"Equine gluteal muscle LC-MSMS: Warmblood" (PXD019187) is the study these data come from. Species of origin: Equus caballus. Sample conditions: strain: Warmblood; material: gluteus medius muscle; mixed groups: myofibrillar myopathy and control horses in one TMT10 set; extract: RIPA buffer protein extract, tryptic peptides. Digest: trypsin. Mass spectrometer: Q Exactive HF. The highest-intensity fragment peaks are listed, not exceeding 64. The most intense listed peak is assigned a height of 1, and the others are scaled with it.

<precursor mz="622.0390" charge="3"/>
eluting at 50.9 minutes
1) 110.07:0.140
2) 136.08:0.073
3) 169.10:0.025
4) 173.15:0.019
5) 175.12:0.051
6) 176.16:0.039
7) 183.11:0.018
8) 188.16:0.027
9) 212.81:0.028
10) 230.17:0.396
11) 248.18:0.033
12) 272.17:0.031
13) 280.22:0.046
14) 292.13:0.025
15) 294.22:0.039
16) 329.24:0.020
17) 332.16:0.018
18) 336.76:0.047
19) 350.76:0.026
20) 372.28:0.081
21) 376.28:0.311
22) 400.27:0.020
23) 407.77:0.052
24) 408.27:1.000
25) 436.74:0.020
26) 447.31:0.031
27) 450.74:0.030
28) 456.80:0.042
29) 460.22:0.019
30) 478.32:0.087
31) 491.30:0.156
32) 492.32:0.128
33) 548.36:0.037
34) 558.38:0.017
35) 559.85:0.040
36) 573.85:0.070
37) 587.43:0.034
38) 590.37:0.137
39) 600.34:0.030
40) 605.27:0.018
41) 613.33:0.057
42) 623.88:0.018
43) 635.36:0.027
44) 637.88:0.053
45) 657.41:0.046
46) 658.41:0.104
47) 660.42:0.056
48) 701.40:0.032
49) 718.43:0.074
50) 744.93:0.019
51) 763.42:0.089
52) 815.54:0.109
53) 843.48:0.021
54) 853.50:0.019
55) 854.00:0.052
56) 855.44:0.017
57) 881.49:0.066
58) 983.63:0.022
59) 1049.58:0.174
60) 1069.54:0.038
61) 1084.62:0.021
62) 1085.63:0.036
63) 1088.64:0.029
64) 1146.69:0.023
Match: [+229.1629]-K[+229.1629]LDPAYQVDK[+229.1629]
Certainty: 0.99
Chemical formula: C77[13C]12H145N16[15N]3O23
Intensity explained: 66%
Bonds covered: 9 of 9
Taxon: Equus caballus
Measured neutral mass: 1863.095 Da
Order taken from the database: none
Peak identities: 376.28 = y1, 491.30 = y2, 590.37 = y3, 718.43 = y4, 881.49 = y5, 1049.58 = y7, 587.43 = b1, 294.22 = b1++, 350.76 = b2++, 815.54 = b3, 408.27 = b3++, 456.80 = b4++, 983.63 = b5, 492.32 = b5++, 1146.69 = b6, 573.85 = b6++, 637.88 = b7++, 744.93 = b9++, 701.40 = y4-NH3, 169.10 = internal PA, 292.13 = internal YQ, 332.16 = internal PAY, 460.22 = internal PAYQ, 136.08 = imm(Y), 230.17 = whole tag